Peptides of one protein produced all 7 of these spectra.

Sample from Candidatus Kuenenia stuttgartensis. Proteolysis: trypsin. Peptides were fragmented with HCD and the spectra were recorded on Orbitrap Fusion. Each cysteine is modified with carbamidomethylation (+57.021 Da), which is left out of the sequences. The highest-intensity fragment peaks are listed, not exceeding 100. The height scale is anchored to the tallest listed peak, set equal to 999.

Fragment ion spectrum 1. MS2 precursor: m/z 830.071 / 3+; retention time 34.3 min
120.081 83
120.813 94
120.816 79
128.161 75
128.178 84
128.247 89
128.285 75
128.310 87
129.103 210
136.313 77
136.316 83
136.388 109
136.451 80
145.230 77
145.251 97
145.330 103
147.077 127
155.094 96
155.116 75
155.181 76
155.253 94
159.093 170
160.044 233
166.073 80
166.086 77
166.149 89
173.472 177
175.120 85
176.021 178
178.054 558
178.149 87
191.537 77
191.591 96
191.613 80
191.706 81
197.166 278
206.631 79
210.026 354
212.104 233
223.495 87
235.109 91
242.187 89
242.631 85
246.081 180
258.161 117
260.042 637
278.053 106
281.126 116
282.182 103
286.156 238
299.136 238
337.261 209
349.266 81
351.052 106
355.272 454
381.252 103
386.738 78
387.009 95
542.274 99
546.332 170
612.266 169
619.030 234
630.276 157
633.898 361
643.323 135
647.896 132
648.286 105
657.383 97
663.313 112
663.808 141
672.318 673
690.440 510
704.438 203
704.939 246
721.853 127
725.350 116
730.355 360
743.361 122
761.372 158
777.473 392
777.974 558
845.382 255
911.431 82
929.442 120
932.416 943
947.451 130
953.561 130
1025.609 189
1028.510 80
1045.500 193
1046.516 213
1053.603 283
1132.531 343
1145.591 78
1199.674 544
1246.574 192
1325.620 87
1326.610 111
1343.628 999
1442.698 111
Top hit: SSTDGSLIWVVPNSLSDSTYGFR
Probability correct: 99%
Other candidates: -
Peak identities: 120.081 [F immonium] | 147.077 [a2] | 159.093 [W immonium] | 175.120 [y1] | 281.126 [internal PNS-H2O] | 299.136 [internal PNS] | 542.274 [y4] | 630.276 [b7-H2O] | 643.323 [y5] | 648.286 [b7] | 663.313 [y12-H2O++] | 663.808 [y12-NH3++] | 672.318 [y12++] | 721.853 [y13++] | 730.355 [y6] | 743.361 [b8-H2O] | 761.372 [b8] | 845.382 [y7] | 929.442 [b9-H2O] | 932.416 [y8] | 947.451 [b9] | 1028.510 [b10-H2O] | 1045.500 [y9] | 1046.516 [b10] | 1132.531 [y10] | 1145.591 [b11] | 1246.574 [y11] | 1325.620 [y12-H2O] | 1326.610 [y12-NH3] | 1343.628 [y12] | 1442.698 [y13]

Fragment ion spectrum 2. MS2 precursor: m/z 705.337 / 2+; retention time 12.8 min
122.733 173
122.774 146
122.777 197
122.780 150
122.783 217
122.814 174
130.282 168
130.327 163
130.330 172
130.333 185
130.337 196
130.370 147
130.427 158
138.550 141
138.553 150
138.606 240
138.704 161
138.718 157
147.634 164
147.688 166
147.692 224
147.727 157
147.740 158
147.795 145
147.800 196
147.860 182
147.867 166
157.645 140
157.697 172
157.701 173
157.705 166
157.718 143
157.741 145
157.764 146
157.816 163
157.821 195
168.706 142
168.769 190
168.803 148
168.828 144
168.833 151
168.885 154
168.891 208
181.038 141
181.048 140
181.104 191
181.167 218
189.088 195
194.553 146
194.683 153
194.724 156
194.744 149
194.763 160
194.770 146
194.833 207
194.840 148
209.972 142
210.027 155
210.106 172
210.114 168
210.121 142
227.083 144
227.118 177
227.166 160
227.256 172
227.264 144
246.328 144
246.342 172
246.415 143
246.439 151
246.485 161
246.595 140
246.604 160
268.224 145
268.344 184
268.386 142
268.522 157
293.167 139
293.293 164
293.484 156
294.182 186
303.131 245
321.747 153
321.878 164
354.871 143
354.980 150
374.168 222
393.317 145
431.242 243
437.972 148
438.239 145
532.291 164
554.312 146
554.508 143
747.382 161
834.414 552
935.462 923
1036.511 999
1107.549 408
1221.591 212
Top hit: TSNATTSNTTHFK
Probability correct: 99%
Other candidates: -
Peak identities: 189.088 [b2] | 294.182 [y2] | 303.131 [b3] | 374.168 [b4] | 431.242 [y3] | 532.291 [y4] | 747.382 [y6] | 834.414 [y7] | 935.462 [y8] | 1036.511 [y9] | 1107.549 [y10] | 1221.591 [y11]

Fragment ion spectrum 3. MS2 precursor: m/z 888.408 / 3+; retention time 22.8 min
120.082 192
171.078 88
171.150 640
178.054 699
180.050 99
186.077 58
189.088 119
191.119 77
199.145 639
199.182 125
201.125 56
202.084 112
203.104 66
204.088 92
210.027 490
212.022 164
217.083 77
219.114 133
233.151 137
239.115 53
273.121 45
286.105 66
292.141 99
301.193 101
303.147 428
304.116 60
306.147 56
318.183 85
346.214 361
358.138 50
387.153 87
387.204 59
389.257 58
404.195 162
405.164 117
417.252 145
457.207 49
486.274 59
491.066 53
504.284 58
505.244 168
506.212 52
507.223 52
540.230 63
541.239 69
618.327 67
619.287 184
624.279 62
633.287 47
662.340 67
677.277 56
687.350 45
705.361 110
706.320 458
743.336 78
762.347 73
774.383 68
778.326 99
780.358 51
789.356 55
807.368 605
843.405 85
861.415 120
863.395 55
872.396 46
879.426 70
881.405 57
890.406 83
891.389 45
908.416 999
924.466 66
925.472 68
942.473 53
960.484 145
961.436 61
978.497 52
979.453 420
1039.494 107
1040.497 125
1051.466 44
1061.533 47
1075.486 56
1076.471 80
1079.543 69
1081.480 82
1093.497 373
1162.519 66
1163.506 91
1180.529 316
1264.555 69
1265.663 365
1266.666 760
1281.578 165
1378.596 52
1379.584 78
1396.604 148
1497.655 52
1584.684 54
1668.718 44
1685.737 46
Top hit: VVFASNSSSVTSTDTSNATTSNTTHF
Probability correct: 99%
Other candidates: -
Peak identities: 120.082 [F immonium] | 171.078 [internal TS-H2O] | 171.150 [a2] | 189.088 [internal TS] | 191.119 [internal FA-CO] | 199.145 [b2] | 201.125 [internal VT] | 202.084 [internal SN] | 203.104 [internal TT] | 217.083 [internal TD] | 219.114 [internal FA] | 239.115 [internal TH] | 273.121 [internal ASN] | 286.105 [internal STD-H2O] | 303.147 [y2] | 304.116 [internal STD] | 306.147 [internal FAS] | 318.183 [internal VFA] | 346.214 [b3] | 389.257 [a4] | 404.195 [y3] | 405.164 [internal TSTD] | 417.252 [b4] | 486.274 [b5-H2O] | 504.284 [b5] | 505.244 [y4] | 618.327 [b6] | 619.287 [y5] | 687.350 [b7-H2O] | 705.361 [b7] | 706.320 [y6] | 774.383 [b8-H2O] | 789.356 [y7-H2O] | 807.368 [y7] | 861.415 [b9-H2O] | 879.426 [b9] | 890.406 [y8-H2O] | 891.389 [y8-NH3] | 908.416 [y8] | 960.484 [b10-H2O] | 961.436 [y9-H2O] | 978.497 [b10] | 979.453 [y9] | 1061.533 [b11-H2O] | 1075.486 [y10-H2O] | 1076.471 [y10-NH3] | 1079.543 [b11] | 1093.497 [y10] | 1162.519 [y11-H2O] | 1163.506 [y11-NH3] | 1180.529 [y11] | 1264.555 [y12-NH3] | 1281.578 [y12] | 1378.596 [y13-H2O] | 1379.584 [y13-NH3] | 1396.604 [y13] | 1497.655 [y14] | 1584.684 [y15] | 1668.718 [y16-NH3] | 1685.737 [y16]

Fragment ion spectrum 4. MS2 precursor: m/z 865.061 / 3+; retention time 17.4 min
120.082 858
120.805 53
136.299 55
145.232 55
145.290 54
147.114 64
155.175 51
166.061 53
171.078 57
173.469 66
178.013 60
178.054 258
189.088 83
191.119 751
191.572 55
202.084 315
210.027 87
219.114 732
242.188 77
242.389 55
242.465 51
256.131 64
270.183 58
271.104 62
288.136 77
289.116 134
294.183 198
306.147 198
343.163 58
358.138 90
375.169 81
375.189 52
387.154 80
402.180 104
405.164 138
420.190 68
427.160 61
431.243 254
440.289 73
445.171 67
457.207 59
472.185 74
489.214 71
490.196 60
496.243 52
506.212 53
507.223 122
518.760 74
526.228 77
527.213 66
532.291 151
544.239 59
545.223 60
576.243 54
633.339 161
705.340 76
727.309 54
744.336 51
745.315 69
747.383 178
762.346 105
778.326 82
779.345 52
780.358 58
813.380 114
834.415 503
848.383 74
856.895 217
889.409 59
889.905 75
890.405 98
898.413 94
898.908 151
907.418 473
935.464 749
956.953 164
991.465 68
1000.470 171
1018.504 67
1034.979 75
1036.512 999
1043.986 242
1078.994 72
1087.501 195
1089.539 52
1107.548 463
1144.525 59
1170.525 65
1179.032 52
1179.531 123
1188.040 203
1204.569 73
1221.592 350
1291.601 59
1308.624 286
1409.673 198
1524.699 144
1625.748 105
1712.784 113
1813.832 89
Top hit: FASNSSSVTSTDTSNATTSNTTHFK
Probability correct: 99%
Other candidates: -
Peak identities: 120.082 [F immonium] | 147.114 [y1] | 171.078 [internal TS-H2O] | 189.088 [internal TS] | 191.119 [a2] | 202.084 [internal SN] | 219.114 [b2] | 271.104 [internal SNS-H2O] | 288.136 [b3-H2O] | 289.116 [internal SNS] | 294.183 [y2] | 306.147 [b3] | 375.189 [internal SSVT] | 402.180 [b4-H2O] | 405.164 [internal TSTD] | 420.190 [b4] | 431.243 [y3] | 489.214 [b5-H2O] | 490.196 [b5-NH3] | 507.223 [b5] | 518.760 [y9++] | 532.291 [y4] | 576.243 [b6-H2O] | 633.339 [y5] | 705.340 [y13++] | 747.383 [y6] | 762.346 [b8-H2O] | 780.358 [b8] | 813.380 [y15++] | 834.415 [y7] | 848.383 [y16-NH3++] | 856.895 [y16++] | 898.413 [y17-H2O++] | 898.908 [y17-NH3++] | 907.418 [y17++] | 935.464 [y8] | 956.953 [y18++] | 991.465 [y19-H2O++] | 1000.470 [y19++] | 1018.504 [y9-H2O] | 1034.979 [y20-H2O++] | 1036.512 [y9] | 1043.986 [y20++] | 1078.994 [y21-NH3++] | 1087.501 [y21++] | 1089.539 [y10-H2O] | 1107.548 [y10] | 1144.525 [y22++] | 1179.032 [y23-H2O++] | 1179.531 [y23-NH3++] | 1188.040 [y23++] | 1204.569 [y11-NH3] | 1221.592 [y11] | 1291.601 [y12-NH3] | 1308.624 [y12] | 1409.673 [y13] | 1524.699 [y14] | 1625.748 [y15] | 1712.784 [y16] | 1813.832 [y17]

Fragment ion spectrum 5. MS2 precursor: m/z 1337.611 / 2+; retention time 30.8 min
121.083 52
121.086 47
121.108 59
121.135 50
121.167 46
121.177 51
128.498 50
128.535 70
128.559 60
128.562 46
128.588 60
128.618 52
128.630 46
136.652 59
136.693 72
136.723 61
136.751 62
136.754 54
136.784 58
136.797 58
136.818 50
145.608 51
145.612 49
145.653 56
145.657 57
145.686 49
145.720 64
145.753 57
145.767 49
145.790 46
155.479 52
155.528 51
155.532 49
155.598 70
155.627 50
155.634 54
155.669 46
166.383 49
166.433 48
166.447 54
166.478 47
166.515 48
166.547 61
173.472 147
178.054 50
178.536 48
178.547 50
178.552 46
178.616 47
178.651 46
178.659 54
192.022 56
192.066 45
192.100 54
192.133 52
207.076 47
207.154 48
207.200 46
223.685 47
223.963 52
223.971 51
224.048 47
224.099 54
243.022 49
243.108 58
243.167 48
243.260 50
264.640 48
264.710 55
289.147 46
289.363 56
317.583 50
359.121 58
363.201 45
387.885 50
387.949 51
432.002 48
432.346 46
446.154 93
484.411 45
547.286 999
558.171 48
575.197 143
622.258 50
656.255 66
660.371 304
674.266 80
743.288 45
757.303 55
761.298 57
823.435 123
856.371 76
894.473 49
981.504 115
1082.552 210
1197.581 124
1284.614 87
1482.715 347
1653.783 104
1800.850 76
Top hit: DTNDEVSLFGNPTSN[Deamidated]TSAYLPSSTR
Probability correct: 99%
Other candidates: -
Peak identities: 359.121 [internal NDE] | 363.201 [y3] | 446.154 [b4] | 547.286 [y5] | 558.171 [b5-NH3] | 575.197 [b5] | 656.255 [b6-H2O] | 660.371 [y6] | 674.266 [b6] | 743.288 [b7-H2O] | 761.298 [b7] | 823.435 [y7] | 856.371 [b8-H2O] | 894.473 [y8] | 981.504 [y9] | 1082.552 [y10] | 1197.581 [y11] | 1284.614 [y12] | 1482.715 [y14] | 1653.783 [y16] | 1800.850 [y17]

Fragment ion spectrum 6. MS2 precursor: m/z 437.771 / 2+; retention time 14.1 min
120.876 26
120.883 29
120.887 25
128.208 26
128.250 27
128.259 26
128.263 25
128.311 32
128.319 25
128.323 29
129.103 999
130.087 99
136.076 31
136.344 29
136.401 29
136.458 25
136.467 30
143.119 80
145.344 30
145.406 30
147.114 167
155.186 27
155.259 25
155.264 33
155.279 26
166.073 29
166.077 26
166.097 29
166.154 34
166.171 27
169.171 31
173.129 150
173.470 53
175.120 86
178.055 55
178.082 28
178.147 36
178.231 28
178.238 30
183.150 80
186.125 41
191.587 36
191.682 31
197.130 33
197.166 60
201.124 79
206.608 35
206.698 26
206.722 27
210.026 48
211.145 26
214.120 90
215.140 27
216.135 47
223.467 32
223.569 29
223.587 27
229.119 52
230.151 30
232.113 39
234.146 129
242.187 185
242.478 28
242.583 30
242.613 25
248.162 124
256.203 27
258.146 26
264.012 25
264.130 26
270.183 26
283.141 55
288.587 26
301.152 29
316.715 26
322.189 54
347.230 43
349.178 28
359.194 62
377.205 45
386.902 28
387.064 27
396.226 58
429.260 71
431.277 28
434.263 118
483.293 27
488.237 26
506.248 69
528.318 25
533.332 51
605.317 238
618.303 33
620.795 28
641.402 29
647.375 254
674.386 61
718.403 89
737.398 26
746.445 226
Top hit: KVNVSLSK
Probability correct: 99%
Other candidates: -
Peak identities: 129.103 [y1-H2O] | 130.087 [y1-NH3] | 147.114 [y1] | 211.145 [b2-NH3] | 216.135 [y2-H2O] | 234.146 [y2] | 283.141 [internal NVS-H2O] | 301.152 [internal NVS] | 347.230 [y3] | 429.260 [p-NH3++] | 434.263 [y4] | 528.318 [b5] | 533.332 [y5] | 641.402 [b6] | 647.375 [y6] | 746.445 [y7]

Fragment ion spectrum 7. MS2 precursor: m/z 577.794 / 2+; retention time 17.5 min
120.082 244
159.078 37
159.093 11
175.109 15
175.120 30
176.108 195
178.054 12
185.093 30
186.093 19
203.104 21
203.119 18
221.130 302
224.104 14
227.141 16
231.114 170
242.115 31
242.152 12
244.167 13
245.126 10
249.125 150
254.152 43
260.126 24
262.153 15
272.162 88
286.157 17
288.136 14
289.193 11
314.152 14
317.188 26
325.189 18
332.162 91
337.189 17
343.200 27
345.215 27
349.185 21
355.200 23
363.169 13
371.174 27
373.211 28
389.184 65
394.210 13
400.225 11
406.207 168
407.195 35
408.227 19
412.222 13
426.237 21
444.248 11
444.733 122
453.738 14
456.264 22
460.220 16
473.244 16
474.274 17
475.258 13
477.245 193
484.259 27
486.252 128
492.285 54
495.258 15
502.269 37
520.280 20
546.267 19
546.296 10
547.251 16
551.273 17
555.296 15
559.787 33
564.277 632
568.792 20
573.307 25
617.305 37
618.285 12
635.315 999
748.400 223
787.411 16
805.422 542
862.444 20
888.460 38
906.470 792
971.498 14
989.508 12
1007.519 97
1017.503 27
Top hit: FTTGLASAGSSR
Probability correct: 99%
Other candidates: -
Peak identities: 120.082 [F immonium] | 159.078 [internal TG] | 175.109 [internal TT-CO] | 175.120 [y1] | 185.093 [internal TT-H2O] | 203.104 [internal TT] | 221.130 [a2] | 231.114 [b2-H2O] | 242.115 [internal TTG-H2O] | 242.152 [internal GLA] | 245.126 [y2-NH3] | 249.125 [b2] | 254.152 [internal TGL-H2O] | 260.126 [internal TTG] | 262.153 [y2] | 272.162 [internal TGL] | 332.162 [b3-H2O] | 343.200 [internal TGLA] | 349.185 [y3] | 373.211 [internal TTGL] | 389.184 [b4-H2O] | 394.210 [y9-H2O++] | 406.207 [y4] | 407.195 [b4] | 444.733 [y10-H2O++] | 453.738 [y10++] | 460.220 [y5-NH3] | 477.245 [y5] | 492.285 [a5] | 495.258 [y11-H2O++] | 502.269 [b5-H2O] | 520.280 [b5] | 546.267 [y6-H2O] | 547.251 [y6-NH3] | 564.277 [y6] | 568.792 [p-H2O++] | 573.307 [b6-H2O] | 617.305 [y7-H2O] | 618.285 [y7-NH3] | 635.315 [y7] | 748.400 [y8] | 787.411 [y9-H2O] | 805.422 [y9] | 888.460 [y10-H2O] | 906.470 [y10] | 989.508 [y11-H2O] | 1007.519 [y11]

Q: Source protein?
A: S-layer protein (KsCSTR_09970, A0A6G7GLF5, Kuenenia stuttgartiensis).